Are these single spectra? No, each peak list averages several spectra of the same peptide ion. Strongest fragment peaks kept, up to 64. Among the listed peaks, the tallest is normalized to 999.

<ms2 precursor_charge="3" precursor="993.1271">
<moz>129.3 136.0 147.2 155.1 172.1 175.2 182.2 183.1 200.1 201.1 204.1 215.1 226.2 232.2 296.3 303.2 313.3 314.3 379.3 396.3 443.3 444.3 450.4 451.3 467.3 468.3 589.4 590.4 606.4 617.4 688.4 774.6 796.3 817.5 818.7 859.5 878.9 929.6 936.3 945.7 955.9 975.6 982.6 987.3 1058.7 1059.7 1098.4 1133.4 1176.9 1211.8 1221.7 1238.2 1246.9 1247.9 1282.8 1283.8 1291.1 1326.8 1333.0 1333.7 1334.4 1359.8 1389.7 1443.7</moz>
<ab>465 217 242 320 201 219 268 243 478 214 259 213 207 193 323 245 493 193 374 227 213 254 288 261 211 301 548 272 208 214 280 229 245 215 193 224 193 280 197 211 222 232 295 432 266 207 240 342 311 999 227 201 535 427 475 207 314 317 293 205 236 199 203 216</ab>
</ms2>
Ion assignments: y1 +K at 147.2; y2 +G at 204.1; y6 at 589.4; y7 +V at 688.4; y8 +E at 817.5; y12 at 1359.8; y23(2+) at 1211.8; y24(2+) +A at 1246.9; y25(2+) +A at 1282.8; y26(2+) +T at 1333.0; y27(2+) +I at 1389.7; b2 +QA at 200.1; b3 +I at 313.3; b9(2+) at 379.3; y4-H2O at 443.3; y4-NH3 at 444.3; y24-H2O(2+) at 1238.2; b2-H2O at 182.2; b3-NH3 at 296.3; b4-H2O at 396.3; b5-H2O at 467.3; b5-NH3 at 468.3; a2 at 172.1; prec-H2O(3+) at 987.3; imm(Y) at 136.0; y6 isotope at 590.4
Peptide call: QAITAAGSGC[Carbamidomethyl]MAALDAEHYLQ[Deamidated]EVGAQEGK, fairly high
Mods: carbamidomethylation on C10 and deamidation on Q21 | Matched intensity: 48% | Order not fixed by the main ion series: Q1-A2, G7-G9, C10-E17, H18-Q21, G24-E27

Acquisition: Sampled organism(s): Zea mays. Fragmented using HCD. Fragment tolerance: 0.5 m/z.